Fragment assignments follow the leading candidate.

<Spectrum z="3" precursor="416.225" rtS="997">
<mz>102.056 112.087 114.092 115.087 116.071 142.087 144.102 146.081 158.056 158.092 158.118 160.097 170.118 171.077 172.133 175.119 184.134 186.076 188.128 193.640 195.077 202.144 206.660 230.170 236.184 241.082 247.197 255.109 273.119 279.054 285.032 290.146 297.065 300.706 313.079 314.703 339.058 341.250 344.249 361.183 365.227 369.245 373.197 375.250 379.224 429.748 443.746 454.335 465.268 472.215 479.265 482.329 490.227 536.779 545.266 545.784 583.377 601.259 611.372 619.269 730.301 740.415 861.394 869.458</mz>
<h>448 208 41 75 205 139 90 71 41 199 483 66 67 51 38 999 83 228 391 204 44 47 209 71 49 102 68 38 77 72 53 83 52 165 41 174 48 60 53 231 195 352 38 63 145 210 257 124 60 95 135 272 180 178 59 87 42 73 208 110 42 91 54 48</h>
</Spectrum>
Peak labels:
* 175.119 = y1
* 290.146 = y2
* 361.183 = y3
* 490.227 = y4
* 619.269 = y5
* 861.394 = y7
* 193.640 = b1^2
* 314.703 = b3^2
* 379.224 = b4^2
* 443.746 = b5^2
* 479.265 = b6^2
* 536.779 = b7^2
* 158.092 = y1-NH3
* 273.119 = y2-NH3
* 472.215 = y4-H2O
* 601.259 = y5-H2O
* 730.301 = y6-H2O
* 482.329 = b2-NH3
* 611.372 = b3-NH3
* 740.415 = b4-NH3
* 869.458 = b5-NH3
* 102.056 = immonium E
* 112.087 = immonium R-NH3
* 230.170 = intact tag
Candidates, best first:
1. [TMT6plex]-RLEEEADR (very strong)
Modifications: a TMT 6/10/11-plex tag on the N-terminus
Elemental formula: C48[13C]4H88N15[15N]O19
Calculated monoisotopic mass: 1245.6516 Da
Observed mass: 1245.653 Da
Residues whose order the peaks leave open: L2-E3

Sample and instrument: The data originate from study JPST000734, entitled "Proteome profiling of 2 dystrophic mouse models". Source species: Mus musculus. Conditions of this sample: strain: C57BL/6 background; material: tibialis anterior muscle; health: mixed: healthy and Duchenne muscular dystrophy models; time: 16 weeks of age; multiplexed genotypes: wild type, mdx, mdx52 (3 mice each); fraction: IEF fraction 43. Protease for the digest: trypsin. Instrument used: Q Exactive. Fragmentation used: HCD.